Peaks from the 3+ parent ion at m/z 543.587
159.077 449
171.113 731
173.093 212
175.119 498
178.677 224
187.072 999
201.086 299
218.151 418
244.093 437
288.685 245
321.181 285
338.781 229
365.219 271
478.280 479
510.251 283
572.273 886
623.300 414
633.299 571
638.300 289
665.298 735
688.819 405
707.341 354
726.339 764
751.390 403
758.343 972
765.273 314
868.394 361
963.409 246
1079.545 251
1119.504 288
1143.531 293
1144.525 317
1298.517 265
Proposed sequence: LGEGEGSM[Oxidation]TKEEFAK
Conf.: 0.99
Matched intensity: 49%
Bond coverage: 8 of 14
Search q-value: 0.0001
Protein's organism: Mus musculus
Residues whose order the peaks leave open: G4-E5, G6-T9, A14-K15
Fragment assignments: 218.151 [y(2)]; 365.219 [y(3)]; 623.300 [y(5)]; 751.390 [y(6)]; 1143.531 [y(10)]; 572.273 [y(10)^2+]; 665.298 [y(12)^2+]; 758.343 [y(14)^2+]; 171.113 [b(2)]; 1079.545 [y(10)-CH4SO]; 726.339 [y(14)-CH4SO^2+]; 244.093 [int GEG]; 1144.525 [y(10) iso1]

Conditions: Source organism: Mus musculus. The protease used was trypsin. Mass spectrometer Orbitrap Exploris 480, fragmentation HCD.